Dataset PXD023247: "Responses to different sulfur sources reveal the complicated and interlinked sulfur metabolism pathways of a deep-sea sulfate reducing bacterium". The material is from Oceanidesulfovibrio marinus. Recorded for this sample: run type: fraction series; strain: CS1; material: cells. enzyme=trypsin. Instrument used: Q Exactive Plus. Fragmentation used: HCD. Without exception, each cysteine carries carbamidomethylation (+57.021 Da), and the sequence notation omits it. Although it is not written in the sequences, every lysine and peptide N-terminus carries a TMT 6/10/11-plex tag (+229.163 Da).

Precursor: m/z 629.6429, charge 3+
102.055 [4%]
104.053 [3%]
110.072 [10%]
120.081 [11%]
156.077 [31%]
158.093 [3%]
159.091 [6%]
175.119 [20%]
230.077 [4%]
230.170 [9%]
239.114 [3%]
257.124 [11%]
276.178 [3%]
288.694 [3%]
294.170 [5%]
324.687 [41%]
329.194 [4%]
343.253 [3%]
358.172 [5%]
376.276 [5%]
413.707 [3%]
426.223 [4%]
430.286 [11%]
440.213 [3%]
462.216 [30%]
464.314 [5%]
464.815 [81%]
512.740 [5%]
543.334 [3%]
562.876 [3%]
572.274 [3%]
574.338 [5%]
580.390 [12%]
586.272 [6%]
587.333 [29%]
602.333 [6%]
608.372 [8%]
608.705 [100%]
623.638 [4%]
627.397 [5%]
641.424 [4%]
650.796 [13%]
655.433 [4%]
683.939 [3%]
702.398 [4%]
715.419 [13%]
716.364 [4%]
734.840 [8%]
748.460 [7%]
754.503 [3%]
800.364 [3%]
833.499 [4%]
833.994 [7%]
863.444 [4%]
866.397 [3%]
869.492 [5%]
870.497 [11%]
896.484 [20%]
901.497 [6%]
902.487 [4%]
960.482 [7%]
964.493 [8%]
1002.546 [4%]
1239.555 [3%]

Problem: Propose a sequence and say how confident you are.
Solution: {"RFDCDTFEPAMLR": 0.99}

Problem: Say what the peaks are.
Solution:
y1	175.119
y5	587.333
y5^2+	294.170
y7	863.444
y8	964.493
y10	1239.555
b3^2+	324.687
b5^2+	462.216
b6^2+	512.740
b7^2+	586.272
b8^2+	650.796
b10^2+	734.840
b11^2+	800.364
y1-NH3	158.093
parent-H2O^3+	623.638
imm. E	102.055
imm. M	104.053
imm. F	120.081
tag ion	230.170

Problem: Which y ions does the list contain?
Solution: y1, y5, y7, y8 and y10.